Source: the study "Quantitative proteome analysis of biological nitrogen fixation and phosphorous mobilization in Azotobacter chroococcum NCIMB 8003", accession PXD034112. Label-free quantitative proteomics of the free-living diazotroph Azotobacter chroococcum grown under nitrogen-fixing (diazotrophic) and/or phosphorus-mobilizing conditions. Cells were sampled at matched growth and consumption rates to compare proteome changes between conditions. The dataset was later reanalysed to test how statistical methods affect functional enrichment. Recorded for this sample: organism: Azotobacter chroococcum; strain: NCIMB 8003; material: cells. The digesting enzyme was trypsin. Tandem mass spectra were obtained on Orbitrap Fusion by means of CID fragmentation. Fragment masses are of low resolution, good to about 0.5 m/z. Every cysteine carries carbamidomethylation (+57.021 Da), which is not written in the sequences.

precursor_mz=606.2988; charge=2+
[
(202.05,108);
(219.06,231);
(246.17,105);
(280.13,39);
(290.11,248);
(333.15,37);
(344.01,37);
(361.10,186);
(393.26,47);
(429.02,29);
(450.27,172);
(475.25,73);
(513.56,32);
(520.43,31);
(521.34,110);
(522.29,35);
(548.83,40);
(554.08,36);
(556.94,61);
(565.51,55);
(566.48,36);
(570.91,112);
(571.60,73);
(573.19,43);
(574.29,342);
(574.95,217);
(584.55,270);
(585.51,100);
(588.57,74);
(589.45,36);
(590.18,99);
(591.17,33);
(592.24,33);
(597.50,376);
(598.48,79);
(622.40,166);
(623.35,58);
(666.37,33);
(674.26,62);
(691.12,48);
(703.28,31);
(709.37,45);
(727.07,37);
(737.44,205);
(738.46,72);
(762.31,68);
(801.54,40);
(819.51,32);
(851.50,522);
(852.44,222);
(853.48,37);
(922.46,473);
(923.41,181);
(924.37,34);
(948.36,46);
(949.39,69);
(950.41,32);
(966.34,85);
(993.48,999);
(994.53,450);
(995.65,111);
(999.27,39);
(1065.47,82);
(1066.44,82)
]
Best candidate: AM[+15.9949]AANDTAGFVK
Chance of being right: 99%
Alternatives: none
Mods: oxidation on M2 | Calculated monoisotopic mass: 1210.5652 Da | Explained intensity: 73% | Measured neutral mass: 1210.583 Da | Residues the ladder does not order: none
Ions assigned:
[
(202.05,108) = b2-NH3;
(219.06,231) = b2;
(246.17,105) = y2;
(280.13,39) = ?;
(290.11,248) = b3;
(333.15,37) = a4;
(344.01,37) = ?;
(361.10,186) = b4;
(393.26,47) = y3;
(429.02,29) = ?;
(450.27,172) = y4;
(475.25,73) = b5;
(513.56,32) = ?;
(520.43,31) = ?;
(521.34,110) = y5;
(522.29,35) = y5 isotope;
(548.83,40) = ?;
(554.08,36) = ?;
(556.94,61) = ?;
(565.51,55) = ?;
(566.48,36) = ?;
(570.91,112) = y11++;
(571.60,73) = ?;
(573.19,43) = b6-NH3;
(574.29,342) = ?;
(574.95,217) = ?;
(584.55,270) = ?;
(585.51,100) = ?;
(588.57,74) = ?;
(589.45,36) = ?;
(590.18,99) = b6;
(591.17,33) = b6 isotope;
(592.24,33) = ?;
(597.50,376) = parent-H2O++;
(598.48,79) = ?;
(622.40,166) = y6;
(623.35,58) = y6 isotope;
(666.37,33) = ?;
(674.26,62) = b7-NH3;
(691.12,48) = b7;
(703.28,31) = ?;
(709.37,45) = ?;
(727.07,37) = ?;
(737.44,205) = y7;
(738.46,72) = y7 isotope;
(762.31,68) = b8;
(801.54,40) = ?;
(819.51,32) = ?;
(851.50,522) = y8;
(852.44,222) = y8 isotope;
(853.48,37) = ?;
(922.46,473) = y9;
(923.41,181) = y9 isotope;
(924.37,34) = ?;
(948.36,46) = b10-H2O;
(949.39,69) = b10-NH3;
(950.41,32) = b10-NH3 isotope;
(966.34,85) = b10;
(993.48,999) = y10;
(994.53,450) = y10 isotope;
(995.65,111) = ?;
(999.27,39) = ?;
(1065.47,82) = b11;
(1066.44,82) = ?
]